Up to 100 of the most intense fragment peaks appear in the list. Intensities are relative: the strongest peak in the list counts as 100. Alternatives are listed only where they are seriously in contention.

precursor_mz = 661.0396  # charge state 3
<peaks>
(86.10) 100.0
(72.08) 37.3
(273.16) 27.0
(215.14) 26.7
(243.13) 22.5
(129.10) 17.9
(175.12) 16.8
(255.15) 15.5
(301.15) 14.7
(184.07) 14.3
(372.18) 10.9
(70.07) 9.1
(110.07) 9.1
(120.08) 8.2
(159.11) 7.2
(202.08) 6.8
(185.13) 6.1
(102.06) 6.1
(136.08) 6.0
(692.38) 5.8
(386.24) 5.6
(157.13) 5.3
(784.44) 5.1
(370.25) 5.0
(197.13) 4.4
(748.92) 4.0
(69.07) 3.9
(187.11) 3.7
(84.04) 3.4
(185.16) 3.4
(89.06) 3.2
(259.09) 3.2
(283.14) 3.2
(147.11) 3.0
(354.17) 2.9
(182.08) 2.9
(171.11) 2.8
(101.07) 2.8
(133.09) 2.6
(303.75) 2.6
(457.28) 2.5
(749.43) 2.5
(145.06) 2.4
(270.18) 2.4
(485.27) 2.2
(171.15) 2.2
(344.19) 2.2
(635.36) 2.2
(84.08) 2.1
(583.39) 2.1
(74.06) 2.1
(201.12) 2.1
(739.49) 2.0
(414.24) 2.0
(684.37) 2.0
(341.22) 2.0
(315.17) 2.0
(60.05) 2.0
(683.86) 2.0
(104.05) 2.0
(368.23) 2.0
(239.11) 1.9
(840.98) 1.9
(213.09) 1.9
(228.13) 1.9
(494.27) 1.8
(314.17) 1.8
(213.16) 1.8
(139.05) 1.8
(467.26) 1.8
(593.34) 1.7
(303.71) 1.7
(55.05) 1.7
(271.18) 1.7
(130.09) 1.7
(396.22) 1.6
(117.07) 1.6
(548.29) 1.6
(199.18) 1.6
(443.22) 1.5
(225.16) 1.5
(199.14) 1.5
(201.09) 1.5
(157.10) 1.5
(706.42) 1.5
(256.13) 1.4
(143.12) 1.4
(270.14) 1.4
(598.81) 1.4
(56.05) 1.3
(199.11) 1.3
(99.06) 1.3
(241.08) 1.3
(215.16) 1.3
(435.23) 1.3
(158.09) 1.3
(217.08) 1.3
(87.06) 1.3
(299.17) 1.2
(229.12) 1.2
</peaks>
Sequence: GSGVIAINGQMVDRPVVLR
Estimated confidence: very high, 99%
Lower-ranked matches: n/a
Chemical formula: C85H149N27O25S; Backbone bonds with an ion: 10 of 18; Precursor neutral mass: 1980.097 Da; Residues the ladder does not order: G1-S2, G9-D13, P15-L18
Fragment annotation: imm(L/I) 86.10, imm(V) 72.08, a4 273.16, int(GV-CO) 129.10, y1 175.12, b4 301.15, b3-H2O 184.07, imm(P) 70.07, b3 202.08, int(IA) 185.13, y12++ 692.38, a5 386.24, int(IA-CO) 157.13, y14++ 784.44, y6++ 370.25, int(PV) 197.13, y13++ 748.92, imm(Q-NH3) 84.04, int(VI-CO) 185.16, b4-H2O 283.14, imm(Q) 101.07, a6 457.28, b2 145.06, int(GVI) 270.18, b6 485.27, int(VV-CO) 171.15, y11++ 635.36, y5 583.39, y6 739.49, b5 414.24, int(GVIA) 341.22, imm(S) 60.05, y12-NH3++ 683.86, imm(M) 104.05, y15++ 840.98, int(IN) 228.13, int(VI) 213.16, b6-H2O 467.26, b5-H2O 396.22, a2 117.07, int(VV) 199.14, int(GV) 157.10, y1-NH3 158.09, imm(N) 87.06, int(AIN) 299.17
Probably co-isolated: IEEIEAVTHHDIVAFTR [z=3] - b2 243.13, b3 372.18, y4 494.27, y5 593.34, y6 706.42

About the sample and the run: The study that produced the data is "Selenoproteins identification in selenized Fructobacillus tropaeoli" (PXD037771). This sample is of Fructobacillus tropaeoli origin. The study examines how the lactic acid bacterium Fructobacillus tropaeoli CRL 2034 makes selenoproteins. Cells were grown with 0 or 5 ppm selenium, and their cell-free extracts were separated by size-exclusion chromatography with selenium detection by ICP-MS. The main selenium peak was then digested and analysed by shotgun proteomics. Sample conditions: strain: CRL 2034; material: cell-free extract; medium: MRSf; time: 24 h growth; extract: size-exclusion chromatography selenium peak fraction, trypsin digest. The digest was prepared with trypsin. Instrument and fragmentation method: Q Exactive HF, HCD.